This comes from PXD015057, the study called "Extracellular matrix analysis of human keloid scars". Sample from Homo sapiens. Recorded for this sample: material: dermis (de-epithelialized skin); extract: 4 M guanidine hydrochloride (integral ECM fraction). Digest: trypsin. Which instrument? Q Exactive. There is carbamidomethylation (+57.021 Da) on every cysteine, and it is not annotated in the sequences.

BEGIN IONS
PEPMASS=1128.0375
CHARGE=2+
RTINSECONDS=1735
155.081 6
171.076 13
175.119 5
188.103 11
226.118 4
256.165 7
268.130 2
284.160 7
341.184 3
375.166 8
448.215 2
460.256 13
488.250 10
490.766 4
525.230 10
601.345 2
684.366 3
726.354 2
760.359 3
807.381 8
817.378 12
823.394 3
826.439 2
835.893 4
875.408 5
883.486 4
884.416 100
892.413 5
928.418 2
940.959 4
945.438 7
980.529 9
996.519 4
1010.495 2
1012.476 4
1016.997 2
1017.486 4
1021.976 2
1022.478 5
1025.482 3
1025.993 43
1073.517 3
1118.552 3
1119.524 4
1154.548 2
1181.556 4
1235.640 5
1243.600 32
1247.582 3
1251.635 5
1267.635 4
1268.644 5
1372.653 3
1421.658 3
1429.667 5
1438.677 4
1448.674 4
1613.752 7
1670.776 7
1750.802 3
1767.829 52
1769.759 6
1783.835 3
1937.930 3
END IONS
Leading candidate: GFP(ox)GLPGPSGEP(ox)GKQGPSGASGER
Confidence in the match: 75%
Alternatives: something else [25%]
Observed mass: 2254.060 Da
Matched peaks: y19^2 884.416; y19 1767.829; y22^2 1025.993; y13 1243.600; a5 460.256; int P(ox)G 171.076; y9 817.378; b5 488.250; int PGPSGE 525.230; y17^2 807.381; b4 375.166; y10 945.438; int P(ox)GL 284.160; y17 1613.752; y18 1670.776; int PG 155.081; y19-18^2 875.408; y1 175.119; y15 1429.667; precursor-17^2 1119.524; y20^2 940.959; y18^2 835.893; y22-17^2 1017.486; b11 1012.476; y8 760.359; b15-17 1421.658; y19-17 1750.802; y21 1937.930; y14 1372.653; y4 448.215; y22-18^2 1016.997; y10-17 928.418